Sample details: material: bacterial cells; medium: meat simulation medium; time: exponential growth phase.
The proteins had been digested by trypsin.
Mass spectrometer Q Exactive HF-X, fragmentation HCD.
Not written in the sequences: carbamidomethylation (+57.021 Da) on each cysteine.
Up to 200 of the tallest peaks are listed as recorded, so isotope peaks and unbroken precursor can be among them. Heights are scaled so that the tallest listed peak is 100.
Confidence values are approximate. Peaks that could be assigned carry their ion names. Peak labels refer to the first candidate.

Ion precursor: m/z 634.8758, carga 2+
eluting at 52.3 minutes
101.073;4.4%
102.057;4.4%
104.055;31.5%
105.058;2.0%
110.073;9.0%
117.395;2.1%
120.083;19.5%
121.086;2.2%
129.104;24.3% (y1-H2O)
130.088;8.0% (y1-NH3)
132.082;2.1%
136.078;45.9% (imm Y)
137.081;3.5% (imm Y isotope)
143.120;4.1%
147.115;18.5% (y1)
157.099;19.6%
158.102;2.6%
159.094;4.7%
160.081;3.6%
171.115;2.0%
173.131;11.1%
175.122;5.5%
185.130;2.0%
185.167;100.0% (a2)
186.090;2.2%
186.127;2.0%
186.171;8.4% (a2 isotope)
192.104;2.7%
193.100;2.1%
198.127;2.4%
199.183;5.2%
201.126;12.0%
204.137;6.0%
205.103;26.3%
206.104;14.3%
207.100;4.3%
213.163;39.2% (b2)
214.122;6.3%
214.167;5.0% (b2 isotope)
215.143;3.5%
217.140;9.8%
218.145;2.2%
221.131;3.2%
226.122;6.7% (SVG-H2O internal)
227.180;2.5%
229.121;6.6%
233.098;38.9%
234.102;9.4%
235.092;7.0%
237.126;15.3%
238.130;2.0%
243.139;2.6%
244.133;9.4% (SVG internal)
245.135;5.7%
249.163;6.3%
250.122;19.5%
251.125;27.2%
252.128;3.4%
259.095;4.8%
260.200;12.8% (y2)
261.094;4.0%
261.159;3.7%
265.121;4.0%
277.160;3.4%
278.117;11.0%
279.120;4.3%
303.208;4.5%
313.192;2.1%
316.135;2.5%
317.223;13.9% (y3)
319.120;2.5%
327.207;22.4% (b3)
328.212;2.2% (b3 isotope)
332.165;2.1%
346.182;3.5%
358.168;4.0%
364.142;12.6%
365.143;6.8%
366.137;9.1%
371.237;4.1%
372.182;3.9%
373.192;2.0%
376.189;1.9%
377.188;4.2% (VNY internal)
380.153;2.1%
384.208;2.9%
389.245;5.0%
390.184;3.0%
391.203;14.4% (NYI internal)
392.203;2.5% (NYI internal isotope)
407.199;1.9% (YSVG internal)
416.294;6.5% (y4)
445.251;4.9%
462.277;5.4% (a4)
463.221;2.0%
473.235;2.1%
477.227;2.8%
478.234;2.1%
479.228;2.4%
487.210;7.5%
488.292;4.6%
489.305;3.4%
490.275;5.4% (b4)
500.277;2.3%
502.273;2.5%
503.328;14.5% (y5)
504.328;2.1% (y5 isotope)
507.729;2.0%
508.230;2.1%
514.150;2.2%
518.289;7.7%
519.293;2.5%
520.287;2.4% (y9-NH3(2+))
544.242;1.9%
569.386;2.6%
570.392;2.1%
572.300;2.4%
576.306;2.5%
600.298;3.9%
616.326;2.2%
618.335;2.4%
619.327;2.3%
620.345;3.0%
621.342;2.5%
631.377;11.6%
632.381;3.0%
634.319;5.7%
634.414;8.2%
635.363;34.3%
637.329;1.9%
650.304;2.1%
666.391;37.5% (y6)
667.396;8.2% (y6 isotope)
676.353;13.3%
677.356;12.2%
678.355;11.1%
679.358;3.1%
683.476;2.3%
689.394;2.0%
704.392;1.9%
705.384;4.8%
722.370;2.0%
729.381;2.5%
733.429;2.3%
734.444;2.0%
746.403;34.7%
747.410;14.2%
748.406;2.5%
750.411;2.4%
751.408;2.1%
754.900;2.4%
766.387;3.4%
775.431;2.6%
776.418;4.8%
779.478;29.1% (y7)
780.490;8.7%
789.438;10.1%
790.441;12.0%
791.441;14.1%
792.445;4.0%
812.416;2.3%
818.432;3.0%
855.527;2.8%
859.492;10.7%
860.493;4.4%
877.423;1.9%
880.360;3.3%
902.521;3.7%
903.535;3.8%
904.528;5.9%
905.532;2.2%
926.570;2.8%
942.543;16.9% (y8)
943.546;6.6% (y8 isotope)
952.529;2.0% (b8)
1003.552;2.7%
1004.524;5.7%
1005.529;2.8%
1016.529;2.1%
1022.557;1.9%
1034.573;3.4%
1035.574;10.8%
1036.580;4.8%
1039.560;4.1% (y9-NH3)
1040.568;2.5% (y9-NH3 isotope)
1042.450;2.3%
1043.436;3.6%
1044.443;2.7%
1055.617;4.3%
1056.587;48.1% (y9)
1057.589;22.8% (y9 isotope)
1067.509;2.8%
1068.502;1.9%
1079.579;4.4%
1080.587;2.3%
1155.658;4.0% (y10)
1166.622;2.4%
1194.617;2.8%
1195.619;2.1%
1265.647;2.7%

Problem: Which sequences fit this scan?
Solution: LVNYIYSVGLK
Confidence: high
Next best: none close
Apparently also in the isolation window: TMMIIGMGQVGK, 2+, precursor 633.33. Ions: y2 204.14 | b2 233.10 | y3 303.21 | b3 364.14 | b4 477.23 | y5 488.29 | y7 676.35 | y8 789.44 | y9 902.52